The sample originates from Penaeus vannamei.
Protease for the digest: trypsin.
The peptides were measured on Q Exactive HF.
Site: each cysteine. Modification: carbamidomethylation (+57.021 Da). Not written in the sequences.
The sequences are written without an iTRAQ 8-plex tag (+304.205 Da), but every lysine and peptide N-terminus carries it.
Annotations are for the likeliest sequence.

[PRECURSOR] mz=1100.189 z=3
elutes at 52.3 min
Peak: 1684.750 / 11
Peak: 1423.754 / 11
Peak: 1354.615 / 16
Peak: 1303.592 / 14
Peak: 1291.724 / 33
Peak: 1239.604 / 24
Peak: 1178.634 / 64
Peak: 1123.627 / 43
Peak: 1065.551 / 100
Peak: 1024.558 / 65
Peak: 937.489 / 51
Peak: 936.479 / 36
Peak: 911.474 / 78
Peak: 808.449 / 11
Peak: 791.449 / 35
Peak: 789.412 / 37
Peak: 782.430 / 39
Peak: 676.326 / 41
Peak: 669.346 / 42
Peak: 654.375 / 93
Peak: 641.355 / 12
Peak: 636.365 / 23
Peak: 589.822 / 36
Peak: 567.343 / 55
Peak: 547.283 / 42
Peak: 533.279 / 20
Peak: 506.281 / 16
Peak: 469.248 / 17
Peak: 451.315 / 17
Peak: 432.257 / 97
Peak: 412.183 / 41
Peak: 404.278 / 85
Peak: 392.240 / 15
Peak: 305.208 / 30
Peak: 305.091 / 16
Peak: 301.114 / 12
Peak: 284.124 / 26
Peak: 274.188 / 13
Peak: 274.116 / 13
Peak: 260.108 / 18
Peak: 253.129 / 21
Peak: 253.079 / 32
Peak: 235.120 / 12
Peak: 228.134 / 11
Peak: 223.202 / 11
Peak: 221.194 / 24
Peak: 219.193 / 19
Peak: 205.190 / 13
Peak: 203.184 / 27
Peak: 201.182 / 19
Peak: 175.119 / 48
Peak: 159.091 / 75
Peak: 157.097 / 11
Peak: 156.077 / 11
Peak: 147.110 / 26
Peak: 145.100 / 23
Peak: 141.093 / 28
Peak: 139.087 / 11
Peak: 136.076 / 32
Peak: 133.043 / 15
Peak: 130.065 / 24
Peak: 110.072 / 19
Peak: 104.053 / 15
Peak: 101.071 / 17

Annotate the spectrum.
{"y1": 175.119, "y2": 274.188, "y4": 432.257, "y5": 547.283, "y6": 676.326, "y7": 789.412, "y8": 936.479, "y11": 1303.592, "b1": 404.278, "b2": 567.343, "b3": 654.375, "b5": 808.449, "b6": 937.489, "b7": 1065.551, "b8": 1178.634, "b9": 1291.724, "y11-CH4SO": 1239.604, "y16-CH4SO": 1684.750, "b3-H2O": 636.365, "internal MQ": 260.108, "internal PGE": 284.124, "internal QGD": 301.114, "internal PGEQ": 412.183, "imm Q": 101.071, "imm M": 104.053, "imm Y": 136.076}

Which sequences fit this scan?
VYSPGEQIIMQGDSADGM[Oxidation]YFLEDGTVR [95%]; else VYSPGEQIIM[Oxidation]QGDSADGMYFLEDGTVR [5%]